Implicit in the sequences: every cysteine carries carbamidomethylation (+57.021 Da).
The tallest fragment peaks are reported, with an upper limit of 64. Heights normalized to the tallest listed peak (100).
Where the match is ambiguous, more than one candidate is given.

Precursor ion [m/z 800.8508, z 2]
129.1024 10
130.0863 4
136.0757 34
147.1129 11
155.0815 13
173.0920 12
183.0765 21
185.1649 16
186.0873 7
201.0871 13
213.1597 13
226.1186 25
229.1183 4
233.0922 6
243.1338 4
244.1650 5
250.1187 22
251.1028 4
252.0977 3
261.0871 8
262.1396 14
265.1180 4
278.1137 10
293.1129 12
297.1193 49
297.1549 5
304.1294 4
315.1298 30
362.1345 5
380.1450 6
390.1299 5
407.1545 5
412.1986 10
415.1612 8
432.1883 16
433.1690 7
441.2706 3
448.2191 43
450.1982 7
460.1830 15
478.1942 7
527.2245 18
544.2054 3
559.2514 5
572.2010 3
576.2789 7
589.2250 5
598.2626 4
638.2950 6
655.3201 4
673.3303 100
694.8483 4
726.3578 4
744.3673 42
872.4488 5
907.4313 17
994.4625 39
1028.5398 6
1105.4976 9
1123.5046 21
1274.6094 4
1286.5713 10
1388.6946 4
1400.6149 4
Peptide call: unassigned
Neutral mass: 1599.687 Da

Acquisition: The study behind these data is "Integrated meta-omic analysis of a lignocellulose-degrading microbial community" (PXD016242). The sample: organism: SEM1b microbial consortium (Ruminiclostridium thermocellum, Coprothermobacter proteolyticus, Methanothermobacter thermautotrophicus and others); material: cells from culture; medium: spruce cellulose medium; time: 13 h. Digest: trypsin. Acquisition: HCD on Q Exactive.